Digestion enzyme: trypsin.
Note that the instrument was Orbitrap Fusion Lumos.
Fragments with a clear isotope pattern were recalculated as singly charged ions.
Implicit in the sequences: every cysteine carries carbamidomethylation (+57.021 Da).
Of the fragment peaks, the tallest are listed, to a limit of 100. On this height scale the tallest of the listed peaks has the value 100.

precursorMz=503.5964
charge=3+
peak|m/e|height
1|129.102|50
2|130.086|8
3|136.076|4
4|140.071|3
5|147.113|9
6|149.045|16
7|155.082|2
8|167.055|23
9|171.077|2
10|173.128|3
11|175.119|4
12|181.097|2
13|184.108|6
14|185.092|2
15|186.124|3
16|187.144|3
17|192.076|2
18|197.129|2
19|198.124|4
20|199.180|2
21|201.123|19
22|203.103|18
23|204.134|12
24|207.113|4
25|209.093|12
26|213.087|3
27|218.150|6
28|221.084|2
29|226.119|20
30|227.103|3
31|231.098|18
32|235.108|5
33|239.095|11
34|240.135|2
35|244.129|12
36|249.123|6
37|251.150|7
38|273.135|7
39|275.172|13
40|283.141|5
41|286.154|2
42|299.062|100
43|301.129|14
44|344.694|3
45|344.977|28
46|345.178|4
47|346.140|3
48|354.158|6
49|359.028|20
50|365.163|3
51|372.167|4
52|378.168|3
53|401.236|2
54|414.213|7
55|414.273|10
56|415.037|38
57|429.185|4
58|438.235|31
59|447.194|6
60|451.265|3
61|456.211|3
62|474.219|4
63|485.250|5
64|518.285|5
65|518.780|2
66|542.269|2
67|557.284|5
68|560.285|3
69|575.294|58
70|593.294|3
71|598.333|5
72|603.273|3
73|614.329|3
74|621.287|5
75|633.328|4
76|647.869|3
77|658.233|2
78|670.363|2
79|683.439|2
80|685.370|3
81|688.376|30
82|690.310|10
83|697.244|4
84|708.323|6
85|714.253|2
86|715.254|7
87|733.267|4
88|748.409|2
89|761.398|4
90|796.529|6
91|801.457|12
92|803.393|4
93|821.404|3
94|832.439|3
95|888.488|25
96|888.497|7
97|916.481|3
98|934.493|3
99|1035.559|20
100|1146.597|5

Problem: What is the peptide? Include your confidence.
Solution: DKTEFSIIHYAGK
Confidence: 0.99

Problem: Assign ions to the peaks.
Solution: 575.294 [y5], 129.102 [y1-H2O], 438.235 [y4], 688.376 [y6], 1035.559 [y9], 226.119 [b2-H2O], 275.172 [y3], 244.129 [b2], 204.134 [y2], 801.457 [y7], 690.310 [b6-H2O], 147.113 [y1], 130.086 [y1-NH3], 414.213 [int. IHY], 888.497 [y8], 708.323 [b6], 1146.597 [y10-H2O], 485.250 [int. IHYA], 518.285 [y9 2+], 621.287 [b5], 372.167 [int. HYA], 803.393 [b7-H2O], 429.185 [int. HYAG], 633.328 [y11 2+], 345.178 [b3], 136.076 [imm Y], 474.219 [b4], 916.481 [b8-H2O], 186.124 [y2-H2O], 227.103 [b2-NH3], 344.694 [y6 2+], 451.265 [int. SIIH], 934.493 [b8], 821.404 [b7], 456.211 [b4-H2O], 378.168 [int. TEF], 593.294 [a5], 603.273 [b5-H2O], 401.236 [y7 2+]